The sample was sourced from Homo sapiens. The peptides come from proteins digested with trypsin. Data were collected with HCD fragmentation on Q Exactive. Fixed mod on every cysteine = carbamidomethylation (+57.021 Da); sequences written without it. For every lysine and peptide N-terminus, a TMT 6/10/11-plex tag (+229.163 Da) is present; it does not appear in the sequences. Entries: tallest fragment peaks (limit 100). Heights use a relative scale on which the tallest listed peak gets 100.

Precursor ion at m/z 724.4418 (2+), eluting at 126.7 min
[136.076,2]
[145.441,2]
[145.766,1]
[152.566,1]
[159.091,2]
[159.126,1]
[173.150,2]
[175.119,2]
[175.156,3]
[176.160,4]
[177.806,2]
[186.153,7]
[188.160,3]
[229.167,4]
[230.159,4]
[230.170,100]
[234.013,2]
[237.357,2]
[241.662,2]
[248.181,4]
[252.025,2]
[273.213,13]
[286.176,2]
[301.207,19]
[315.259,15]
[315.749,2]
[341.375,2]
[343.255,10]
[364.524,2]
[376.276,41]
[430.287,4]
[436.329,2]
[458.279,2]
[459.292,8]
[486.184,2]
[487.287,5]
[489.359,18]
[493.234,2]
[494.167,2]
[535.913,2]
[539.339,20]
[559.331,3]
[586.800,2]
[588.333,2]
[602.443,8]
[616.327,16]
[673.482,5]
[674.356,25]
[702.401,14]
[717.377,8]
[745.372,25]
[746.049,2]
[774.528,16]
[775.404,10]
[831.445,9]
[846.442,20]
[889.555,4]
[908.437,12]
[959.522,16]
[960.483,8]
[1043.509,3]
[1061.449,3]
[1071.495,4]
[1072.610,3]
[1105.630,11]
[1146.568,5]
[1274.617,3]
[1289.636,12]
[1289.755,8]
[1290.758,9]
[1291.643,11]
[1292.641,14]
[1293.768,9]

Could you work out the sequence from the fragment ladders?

Precursor record: m/z 724.4418 | charge 2+ | neutral mass 1446.869 Da.

From the C-terminus, the y series, with water plus one proton (19.018) as its origin:
y1 376.276: +357.258 = K(+229.16)
y2 489.359: +113.083 = L/I
y3 602.443: +113.084 = L/I
y4 673.482: +71.039 = A
y5 774.528: +101.046 = T
y6 889.555: +115.027 = D
y8 1105.630: +216.075 = a gap that may be D + T, or E + S (this step gives no order)
Remaining mass between the last y ion and MH+: 342.25 = L/I with the terminal +229.16

b series from the N-terminal end, starting value H+ (1.007):
b1 343.255: +342.248 = L/I with the terminal +229.16
b2 430.287: +87.032 = S
b3 559.331: +129.044 = E
b4 674.356: +115.025 = D
b5 775.404: +101.048 = T
b6 846.442: +71.038 = A
b7 959.522: +113.080 = L/I
b8 1072.610: +113.088 = L/I
Subtract the last b ion from the whole peptide (MH+, less water): 357.26 = K(+229.16)

The matched peptide is ISEDTAILK, calculated mass 1446.870 Da. Note that the steps do not separate L from I.

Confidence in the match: 0.99
Ions assigned: 376.276 -> y1 | 489.359 -> y2 | 602.443 -> y3 | 673.482 -> y4 | 774.528 -> y5 | 889.555 -> y6 | 1105.630 -> y8 | 343.255 -> b1 | 430.287 -> b2 | 559.331 -> b3 | 674.356 -> b4 | 775.404 -> b5 | 846.442 -> b6 | 959.522 -> b7 | 1072.610 -> b8 | 315.259 -> a1 | 286.176 -> int TAI | 230.170 -> tag ion